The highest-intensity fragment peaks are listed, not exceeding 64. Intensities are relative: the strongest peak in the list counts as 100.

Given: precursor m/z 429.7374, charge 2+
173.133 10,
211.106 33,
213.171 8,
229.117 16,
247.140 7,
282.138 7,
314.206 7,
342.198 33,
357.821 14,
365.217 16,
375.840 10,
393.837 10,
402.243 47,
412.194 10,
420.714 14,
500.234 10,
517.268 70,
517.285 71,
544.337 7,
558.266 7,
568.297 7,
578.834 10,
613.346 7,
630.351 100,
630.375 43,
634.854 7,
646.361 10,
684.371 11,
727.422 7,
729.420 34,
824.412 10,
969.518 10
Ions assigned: {"y3": 402.243, "y4": 517.268, "y5": 630.351, "y6": 729.420, "y6(2+)": 365.217, "b2": 229.117, "b3": 342.198, "b2-H2O": 211.106, "a3": 314.206}
Suggested sequence: [Acetyl]-SVIDNIR
Confidence in the match: very high
Mods: acetylation on the N-terminus; Molecular formula: C36H63N11O13; Precursor mass error: -0.5 ppm; Intensity explained: 54%; Bonds covered: 4 of 6; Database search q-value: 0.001; Protein: cAMP-dependent protein kinase type II regulatory subunit (D915_001055, A0A4E0RMW0); Location: 2-8; Protein's organism: Fasciola hepatica; Order not shown by the fragments: N5-R7

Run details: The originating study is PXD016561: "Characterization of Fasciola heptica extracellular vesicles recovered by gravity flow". In terms of species, the sample is from Fasciola hepatica. Recorded for this sample: material: extracellular vesicles from excretory-secretory products; time: adult stage, 5 h culture; extract: gravity flow dialysis isolation. Proteolytic enzyme: trypsin.